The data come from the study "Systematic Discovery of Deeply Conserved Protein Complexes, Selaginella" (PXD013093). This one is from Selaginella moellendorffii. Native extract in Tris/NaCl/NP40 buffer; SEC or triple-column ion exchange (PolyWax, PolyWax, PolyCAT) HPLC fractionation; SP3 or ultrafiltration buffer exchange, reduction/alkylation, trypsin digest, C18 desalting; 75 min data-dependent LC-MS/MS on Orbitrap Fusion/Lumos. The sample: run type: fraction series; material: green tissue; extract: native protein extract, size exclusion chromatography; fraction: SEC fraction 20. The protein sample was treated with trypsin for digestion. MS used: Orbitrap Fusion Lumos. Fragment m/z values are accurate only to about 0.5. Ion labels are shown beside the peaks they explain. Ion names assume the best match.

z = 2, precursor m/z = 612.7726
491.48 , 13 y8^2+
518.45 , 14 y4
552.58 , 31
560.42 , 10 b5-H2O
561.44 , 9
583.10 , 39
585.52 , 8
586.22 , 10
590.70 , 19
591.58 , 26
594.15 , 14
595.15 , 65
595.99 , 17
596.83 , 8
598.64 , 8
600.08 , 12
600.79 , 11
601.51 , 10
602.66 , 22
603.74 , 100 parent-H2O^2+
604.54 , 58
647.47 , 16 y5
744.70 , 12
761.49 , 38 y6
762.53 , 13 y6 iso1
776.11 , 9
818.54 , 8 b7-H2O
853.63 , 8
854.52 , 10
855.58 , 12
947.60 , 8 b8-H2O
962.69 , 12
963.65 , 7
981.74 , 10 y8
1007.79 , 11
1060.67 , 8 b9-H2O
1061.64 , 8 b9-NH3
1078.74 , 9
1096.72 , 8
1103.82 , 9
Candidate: ENGYNEEELK, secure
Theoretical neutral mass: 1223.5306 Da; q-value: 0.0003; Observed mass: 1223.531 Da; Residues the ladder does not order: E1-N2, G3-Y4, E7-K10